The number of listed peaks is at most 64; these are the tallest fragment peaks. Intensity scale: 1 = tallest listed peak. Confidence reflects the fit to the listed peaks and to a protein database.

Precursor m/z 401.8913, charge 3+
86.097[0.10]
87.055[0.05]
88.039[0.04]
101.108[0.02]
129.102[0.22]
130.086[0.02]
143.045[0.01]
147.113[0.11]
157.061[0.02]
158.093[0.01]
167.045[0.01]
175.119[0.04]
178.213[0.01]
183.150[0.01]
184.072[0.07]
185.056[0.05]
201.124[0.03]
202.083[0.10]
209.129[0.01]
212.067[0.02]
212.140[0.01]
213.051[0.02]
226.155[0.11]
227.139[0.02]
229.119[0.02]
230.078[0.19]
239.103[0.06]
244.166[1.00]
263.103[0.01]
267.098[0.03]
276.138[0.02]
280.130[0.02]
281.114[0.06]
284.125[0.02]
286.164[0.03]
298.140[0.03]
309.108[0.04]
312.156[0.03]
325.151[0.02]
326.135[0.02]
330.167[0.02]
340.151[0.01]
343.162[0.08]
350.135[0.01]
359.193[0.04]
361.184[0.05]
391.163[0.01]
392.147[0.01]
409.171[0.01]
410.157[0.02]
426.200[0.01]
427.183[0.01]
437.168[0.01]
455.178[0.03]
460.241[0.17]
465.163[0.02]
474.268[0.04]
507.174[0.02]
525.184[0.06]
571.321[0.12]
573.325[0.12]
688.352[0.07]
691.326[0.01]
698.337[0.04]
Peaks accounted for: 147.113 -> y1; 244.166 -> y2; 460.241 -> y4; 573.325 -> y5; 688.352 -> y6; 129.102 -> y1-H2O; 130.086 -> y1-NH3; 226.155 -> y2-H2O; 227.139 -> y2-NH3; 201.124 -> int(DI-CO); 229.119 -> int(DI); 263.103 -> int(FD); 312.156 -> int(IN[+0.9840]T-H2O); 330.167 -> int(IN[+0.9840]T); 86.097 -> imm L/I; 88.039 -> imm D; 101.108 -> imm K
Assignment: [+42.0106]-VKVFDIN[+0.9840]TPK, 98%
Mods: acetylation on the N-terminus and deamidation on N7 | Formula: C56H90N12O17 | Mass error: -2.2 ppm | Residues whose order the peaks leave open: V1-F4, N7-T8

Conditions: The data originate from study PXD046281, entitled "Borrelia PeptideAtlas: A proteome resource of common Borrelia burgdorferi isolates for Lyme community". Sample from Borreliella burgdorferi. Experimental condition: run type: fraction series; strain: B31-5A4; extract: total proteome, high pH reversed-phase fractionation; fraction: fraction 3.